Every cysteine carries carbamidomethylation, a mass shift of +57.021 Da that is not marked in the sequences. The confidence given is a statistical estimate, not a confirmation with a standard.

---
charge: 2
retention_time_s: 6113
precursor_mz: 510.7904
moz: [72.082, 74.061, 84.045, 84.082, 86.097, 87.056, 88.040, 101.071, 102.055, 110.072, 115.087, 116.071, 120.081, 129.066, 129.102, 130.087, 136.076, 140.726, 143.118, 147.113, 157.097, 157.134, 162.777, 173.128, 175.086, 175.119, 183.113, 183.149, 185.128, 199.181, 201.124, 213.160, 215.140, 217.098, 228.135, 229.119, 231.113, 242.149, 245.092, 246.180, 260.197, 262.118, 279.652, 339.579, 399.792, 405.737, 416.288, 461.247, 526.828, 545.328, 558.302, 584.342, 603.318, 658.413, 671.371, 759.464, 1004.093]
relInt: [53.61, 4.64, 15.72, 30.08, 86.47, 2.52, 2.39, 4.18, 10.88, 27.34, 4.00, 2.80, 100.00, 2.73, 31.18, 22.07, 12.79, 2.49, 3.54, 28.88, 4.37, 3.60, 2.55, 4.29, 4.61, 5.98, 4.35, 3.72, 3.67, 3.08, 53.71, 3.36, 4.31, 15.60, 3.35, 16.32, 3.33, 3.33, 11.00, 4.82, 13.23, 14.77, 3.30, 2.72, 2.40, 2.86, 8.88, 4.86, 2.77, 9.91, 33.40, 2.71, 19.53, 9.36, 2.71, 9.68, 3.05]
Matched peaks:
72.082  V immonium
74.061  T immonium
84.045  E-H2O immonium
84.082  K-NH3 immonium
86.097  L/I immonium
87.056  N immonium
102.055  E immonium
120.081  F immonium
129.102  y1-H2O
130.087  y1-NH3
147.113  y1
215.140  TL internal
245.092  b2-NH3
246.180  y2
262.118  b2
416.288  y4
545.328  y5
658.413  y6
759.464  y7
Call: FNTLEAVVK
Est. probability: 99%
Modifications: none
Chemical formula: C47H77N11O14
Theoretical neutral mass: 1019.5651 Da
Cleavages seen: 6 of 8
Measured neutral mass: 1019.566 Da

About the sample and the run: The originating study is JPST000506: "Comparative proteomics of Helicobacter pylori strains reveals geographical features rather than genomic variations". Sample details: organism: Helicobacter pylori. For digestion, trypsin was used.